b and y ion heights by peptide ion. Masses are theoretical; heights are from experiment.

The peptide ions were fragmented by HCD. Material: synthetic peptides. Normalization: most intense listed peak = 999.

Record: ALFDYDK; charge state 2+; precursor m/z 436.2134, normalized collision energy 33
pico 147.113 intens. 809 [y1]
pico 185.128 intens. 329 [b2]
pico 262.140 intens. 612 [y2]
pico 425.203 intens. 419 [y3]
pico 540.230 intens. 366 [y4]
pico 687.298 intens. 999 [y5]
pico 800.383 intens. 190 [y6]

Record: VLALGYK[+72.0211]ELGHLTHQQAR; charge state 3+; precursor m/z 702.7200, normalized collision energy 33
pico 175.119 intens. 213 [y1]
pico 213.160 intens. 681 [b2]
pico 246.156 intens. 113 [y2]
pico 284.197 intens. 438 [b3]
pico 320.170 intens. 13 [y5(2+)]
pico 374.215 intens. 60 [y3]
pico 397.281 intens. 21 [b4]
pico 495.765 intens. 56 [y8(2+)]
pico 502.273 intens. 115 [y4]
pico 524.276 intens. 50 [y9(2+)]
pico 580.818 intens. 91 [y10(2+)]
pico 617.366 intens. 19 [b6]
pico 639.332 intens. 150 [y5]
pico 645.339 intens. 144 [y11(2+)]
pico 740.380 intens. 283 [y6]
pico 745.397 intens. 276 [y12(2+)]
pico 826.929 intens. 225 [y13(2+)]
pico 853.464 intens. 207 [y7]
pico 855.440 intens. 999 [y14(2+)]
pico 911.982 intens. 384 [y15(2+)]
pico 931.002 intens. 28 [b16(2+)]
pico 947.500 intens. 723 [y16(2+)]
pico 990.523 intens. 141 [y8]
pico 1004.042 intens. 70 [y17(2+)]
pico 1047.544 intens. 336 [y9]
pico 1160.628 intens. 191 [y10]
pico 1289.671 intens. 177 [y11]
pico 1489.787 intens. 27 [y12]

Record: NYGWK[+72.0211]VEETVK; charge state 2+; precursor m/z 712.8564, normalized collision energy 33
pico 147.113 intens. 169 [y1]
pico 246.181 intens. 96 [y2]
pico 278.114 intens. 580 [b2]
pico 335.135 intens. 311 [b3]
pico 347.229 intens. 197 [y3]
pico 452.753 intens. 62 [y7(2+)]
pico 476.271 intens. 216 [y4]
pico 521.214 intens. 41 [b4]
pico 545.793 intens. 47 [y8(2+)]
pico 590.269 intens. 8 [b9(2+)]
pico 605.314 intens. 414 [y5]
pico 655.835 intens. 20 [y10(2+)]
pico 704.383 intens. 660 [y6]
pico 721.330 intens. 41 [b5]
pico 820.399 intens. 8 [b6]
pico 904.499 intens. 754 [y7]
pico 949.441 intens. 7 [b7]
pico 1090.578 intens. 246 [y8]
pico 1147.599 intens. 999 [y9]
pico 1310.663 intens. 16 [y10]

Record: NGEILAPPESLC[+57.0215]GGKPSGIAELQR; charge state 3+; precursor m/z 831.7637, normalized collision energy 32
pico 172.072 intens. 186 [b2]
pico 175.119 intens. 235 [y1]
pico 301.114 intens. 375 [b3]
pico 365.216 intens. 38 [y6(2+)]
pico 414.198 intens. 157 [b4]
pico 437.243 intens. 5 [y8(2+)]
pico 527.282 intens. 125 [b5]
pico 545.304 intens. 84 [y4]
pico 598.320 intens. 17 [b6]
pico 616.341 intens. 24 [y5]
pico 695.372 intens. 28 [b7]
pico 786.447 intens. 115 [y7]
pico 786.912 intens. 40 [y15(2+)]
pico 792.425 intens. 19 [b8]
pico 851.433 intens. 14 [y16(2+)]
pico 873.479 intens. 5 [y8]
pico 899.959 intens. 175 [y17(2+)]
pico 939.475 intens. 20 [b19(2+)]
pico 948.486 intens. 999 [y18(2+)]
pico 970.532 intens. 142 [y9]
pico 974.993 intens. 25 [b20(2+)]
pico 984.004 intens. 147 [y19(2+)]
pico 1040.546 intens. 103 [y20(2+)]
pico 1121.584 intens. 10 [b11]
pico 1212.670 intens. 15 [y12]
pico 1372.700 intens. 31 [y13]
pico 1572.816 intens. 8 [y15]
pico 1798.912 intens. 14 [y17]

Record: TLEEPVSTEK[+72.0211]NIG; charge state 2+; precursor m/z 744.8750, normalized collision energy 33
pico 189.123 intens. 266 [y2]
pico 215.139 intens. 999 [b2]
pico 344.182 intens. 628 [b3]
pico 473.224 intens. 515 [b4]
pico 570.277 intens. 160 [b5]
pico 669.345 intens. 370 [b6]
pico 756.377 intens. 211 [b7]